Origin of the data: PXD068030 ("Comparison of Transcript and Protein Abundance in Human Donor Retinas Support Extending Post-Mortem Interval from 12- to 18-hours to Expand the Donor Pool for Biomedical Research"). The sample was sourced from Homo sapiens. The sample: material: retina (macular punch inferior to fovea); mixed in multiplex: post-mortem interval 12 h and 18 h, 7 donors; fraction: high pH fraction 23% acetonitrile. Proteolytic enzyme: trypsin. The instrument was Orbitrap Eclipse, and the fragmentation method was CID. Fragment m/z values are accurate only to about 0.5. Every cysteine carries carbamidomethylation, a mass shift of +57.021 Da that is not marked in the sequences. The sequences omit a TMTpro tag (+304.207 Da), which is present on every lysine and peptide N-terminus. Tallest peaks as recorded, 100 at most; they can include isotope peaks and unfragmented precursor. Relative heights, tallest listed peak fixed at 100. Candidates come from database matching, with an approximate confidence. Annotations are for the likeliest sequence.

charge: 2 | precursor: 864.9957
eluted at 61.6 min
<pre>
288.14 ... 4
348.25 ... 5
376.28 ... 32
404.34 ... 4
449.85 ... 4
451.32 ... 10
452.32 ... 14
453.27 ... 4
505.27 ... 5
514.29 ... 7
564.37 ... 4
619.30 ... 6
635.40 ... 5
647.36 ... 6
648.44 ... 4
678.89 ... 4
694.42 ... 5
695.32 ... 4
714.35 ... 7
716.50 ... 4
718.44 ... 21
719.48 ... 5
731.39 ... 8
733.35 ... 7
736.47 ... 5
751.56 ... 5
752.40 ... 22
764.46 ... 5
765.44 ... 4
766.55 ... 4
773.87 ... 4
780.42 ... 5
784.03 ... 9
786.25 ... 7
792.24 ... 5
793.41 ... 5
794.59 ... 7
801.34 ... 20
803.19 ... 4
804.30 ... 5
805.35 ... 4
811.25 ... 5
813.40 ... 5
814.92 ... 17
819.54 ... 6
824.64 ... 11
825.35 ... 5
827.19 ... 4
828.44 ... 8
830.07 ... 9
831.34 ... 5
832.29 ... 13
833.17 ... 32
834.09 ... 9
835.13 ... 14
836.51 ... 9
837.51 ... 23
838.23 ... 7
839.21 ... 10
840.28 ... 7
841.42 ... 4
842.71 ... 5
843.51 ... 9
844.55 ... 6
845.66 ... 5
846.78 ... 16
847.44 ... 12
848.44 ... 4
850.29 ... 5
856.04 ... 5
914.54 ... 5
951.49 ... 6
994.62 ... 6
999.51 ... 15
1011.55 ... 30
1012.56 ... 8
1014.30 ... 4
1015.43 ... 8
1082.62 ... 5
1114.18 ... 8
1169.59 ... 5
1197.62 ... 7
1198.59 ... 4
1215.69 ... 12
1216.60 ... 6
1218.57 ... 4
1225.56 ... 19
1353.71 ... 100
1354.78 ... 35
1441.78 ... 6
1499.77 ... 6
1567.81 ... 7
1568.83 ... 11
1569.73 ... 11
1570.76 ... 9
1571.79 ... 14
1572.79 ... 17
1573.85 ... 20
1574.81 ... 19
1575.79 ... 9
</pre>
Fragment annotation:
  288.14 y2
  348.25 a1
  376.28 b1
  514.29 y4
  619.30 a4
  647.36 b4
  714.35 y6
  718.44 b5
  719.48 b5 M+1
  813.40 y7
  856.04 precursor-H2O^2
  914.54 y8
  994.62 y9-NH3
  1011.55 y9
  1012.56 y9 M+1
  1015.43 b8
  1082.62 y10
  1169.59 y11
  1197.62 b10-H2O
  1198.59 b10-H2O M+1
  1215.69 b10
  1216.60 b10 M+1
  1353.71 y13
  1354.78 y13 M+1
  1441.78 b12
ID: APSSAPTVSLPELR, secure
Formula: C70[13C]7H130N18[15N]2O24
Calculated mass: 1727.9742 Da
Explained intensity: 35%
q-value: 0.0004
Organism: Homo sapiens
Neutral mass: 1727.977 Da
Order not fixed by the main ion series: P2-S3, S9-L10, P11-E12, L13-R14